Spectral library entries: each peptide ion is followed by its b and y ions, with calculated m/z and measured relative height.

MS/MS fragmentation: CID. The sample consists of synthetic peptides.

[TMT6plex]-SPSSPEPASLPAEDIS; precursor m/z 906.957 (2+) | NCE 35
317.202   0.100 = b1
414.255   0.020 = b2
501.287   0.070 = b3
588.319   0.200 = b4
631.293   0.610 = y6
744.377   0.140 = y7
814.414   0.390 = b6
831.409   0.110 = y8
982.504   0.150 = b8
999.499   0.300 = y10
1069.536   0.170 = b9
1182.620   1.000 = b10
1225.595   0.150 = y12
1312.627   0.060 = y13
1350.710   0.020 = b12
1479.753   0.020 = b13
1496.712   0.130 = y15
1594.780   0.020 = b14

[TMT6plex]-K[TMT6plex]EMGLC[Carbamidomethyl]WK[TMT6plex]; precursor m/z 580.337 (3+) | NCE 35
294.218   0.095 = b1++
358.739   1.000 = b2++
361.696   0.048 = y3++
376.276   0.667 = y1
424.259   0.476 = b3++
452.770   0.929 = b4++
509.312   0.786 = b5++
562.355   0.738 = y2
587.428   0.048 = b1
589.327   0.452 = b6++
682.367   0.238 = b7++
716.471   0.095 = b2
722.386   0.810 = y3
835.470   0.143 = y4
847.511   0.048 = b3
892.491   0.310 = y5
904.533   0.095 = b4
1017.617   0.143 = b5
1023.532   0.214 = y6
1152.574   0.071 = y7
1177.647   0.024 = b6

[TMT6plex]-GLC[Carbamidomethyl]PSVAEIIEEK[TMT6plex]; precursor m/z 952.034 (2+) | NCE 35
287.192   0.073 = b1
376.276   0.691 = y1
400.276   0.182 = b2
505.318   0.582 = y2
560.306   0.473 = b3
634.361   0.236 = y3
672.385   0.055 = y10++
744.391   0.127 = b5
747.445   0.273 = y4
752.400   0.018 = y11++
843.460   0.273 = b6
860.529   0.527 = y5
914.497   0.200 = b7
989.572   0.218 = y6
1043.539   0.436 = b8
1060.609   0.382 = y7
1156.623   0.273 = b9
1159.677   0.127 = y8
1246.709   0.055 = y9
1269.707   0.291 = b10
1343.762   1.000 = y10
1398.750   0.364 = b11
1503.793   0.273 = y11
1527.793   0.473 = b12
1616.877   0.055 = y12

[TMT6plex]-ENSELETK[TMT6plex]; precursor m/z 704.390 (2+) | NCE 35
359.213   0.348 = b1
360.229   0.087 = y4++
376.276   0.783 = y1
424.750   0.043 = y5++
473.256   0.261 = b2
477.323   1.000 = y2
560.288   0.217 = b3
606.366   0.478 = y3
689.330   0.913 = b4
719.450   0.522 = y4
802.414   0.391 = b5
848.493   0.174 = y5
931.457   0.957 = b6
935.525   0.261 = y6
1032.505   0.478 = b7
1049.568   0.478 = y7

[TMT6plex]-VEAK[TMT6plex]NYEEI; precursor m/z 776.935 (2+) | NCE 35
329.239   0.080 = b1
443.792   0.090 = b4++
458.281   0.150 = b2
500.813   0.130 = b5++
529.318   0.040 = b3
582.345   0.280 = b6++
646.866   1.000 = b7++
711.387   0.720 = b8++
886.576   0.030 = b4
1000.619   0.020 = b5
1024.551   0.060 = y6
1095.588   0.150 = y7
1163.682   0.010 = b6
1224.631   0.150 = y8
1292.725   0.010 = b7

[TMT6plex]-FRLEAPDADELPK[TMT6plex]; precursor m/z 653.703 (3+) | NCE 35
237.168   0.040 = y2++
267.173   0.020 = b2++
376.276   0.150 = y1
377.239   0.040 = b1
388.237   0.110 = b4++
423.755   0.040 = b5++
472.282   0.080 = b6++
473.328   1.000 = y2
529.795   0.980 = b7++
533.340   0.010 = b2
557.303   0.020 = y8++
565.314   0.080 = b8++
586.413   0.120 = y3
592.822   0.020 = y9++
622.827   0.770 = b9++
687.349   0.610 = b10++
715.455   0.230 = y4
743.891   0.720 = b11++
775.466   0.040 = b4
791.936   0.050 = y12++
792.417   0.040 = b12++
830.482   0.050 = y5
846.503   0.030 = b5
901.519   0.590 = y6
1058.583   0.020 = b7
1113.599   0.030 = y8
1129.620   0.020 = b8
1184.636   0.020 = y9
1244.647   0.010 = b9
1373.690   0.040 = b10
1486.774   0.030 = b11

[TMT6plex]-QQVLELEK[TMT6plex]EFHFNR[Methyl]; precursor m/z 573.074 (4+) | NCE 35
189.135   0.020 = y1
294.156   0.120 = y4++
303.178   0.030 = y2
358.229   0.070 = b1
367.690   0.220 = y5++
407.563   0.130 = y7+++
432.212   0.030 = y6++
450.246   0.320 = y3
486.287   0.470 = b2
488.272   0.340 = y9+++
531.286   0.130 = y10+++
585.356   0.540 = b3
587.305   0.370 = y4
602.003   0.040 = y12+++
610.841   0.240 = y7++
614.017   0.170 = b11+++
644.690   0.010 = y13+++
663.040   0.040 = b12+++
675.362   0.340 = y8++
698.440   0.180 = b4
701.054   0.040 = b13+++
713.937   0.150 = b8++
731.904   0.460 = y9++
734.373   0.130 = y5
778.458   0.760 = b9++
796.425   1.000 = y10++
827.482   0.370 = b5
851.993   0.250 = b10++
852.967   0.590 = y11++
863.416   0.100 = y6
902.501   0.040 = y12++
940.567   0.030 = b6
1069.609   0.030 = b7

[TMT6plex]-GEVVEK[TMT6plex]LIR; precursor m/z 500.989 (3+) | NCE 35
175.119   0.180 = y1
287.192   0.010 = b1
288.203   0.020 = y2
379.776   0.350 = y4++
401.287   0.020 = y3
416.234   0.120 = b2
444.297   0.020 = y5++
493.832   0.010 = y6++
515.303   0.130 = b3
543.366   0.120 = y7++
550.839   0.380 = b6++
607.381   0.670 = b7++
607.887   0.340 = y8++
614.371   0.070 = b4
663.924   1.000 = b8++
743.414   0.120 = b5
758.545   0.010 = y4

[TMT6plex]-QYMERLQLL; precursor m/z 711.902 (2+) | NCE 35
245.186   0.027 = y2
358.229   0.297 = b1
451.760   0.014 = y7++
469.242   0.311 = b5++
486.329   0.014 = y4
521.292   0.216 = b2
525.784   0.108 = b6++
533.292   0.027 = y8++
589.813   1.000 = b7++
642.430   0.338 = y5
646.355   0.946 = b8++
652.333   0.365 = b3
771.472   0.108 = y6
781.375   0.406 = b4
902.513   0.230 = y7
937.476   0.068 = b5
1050.560   0.054 = b6
1065.576   0.595 = y8
1178.619   0.095 = b7

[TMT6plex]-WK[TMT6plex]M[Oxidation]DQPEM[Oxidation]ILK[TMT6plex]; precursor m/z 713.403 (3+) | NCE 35
376.276   0.182 = y1
488.291   0.091 = y6++
489.360   0.182 = y2
518.289   1.000 = b4++
582.318   0.364 = b5++
602.444   0.091 = y3
695.365   0.182 = b7++
825.425   0.091 = b9++
975.575   0.182 = y6
1103.633   0.273 = y7

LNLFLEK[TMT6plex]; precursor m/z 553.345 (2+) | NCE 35
228.134   0.310 = b2
341.218   0.300 = b3
376.276   0.730 = y1
383.239   0.010 = y4++
439.781   0.210 = y5++
488.287   0.450 = b4
496.803   0.070 = y6++
505.318   1.000 = y2
601.371   0.460 = b5
618.402   0.860 = y3
730.413   0.290 = b6
765.471   0.530 = y4
878.555   0.240 = y5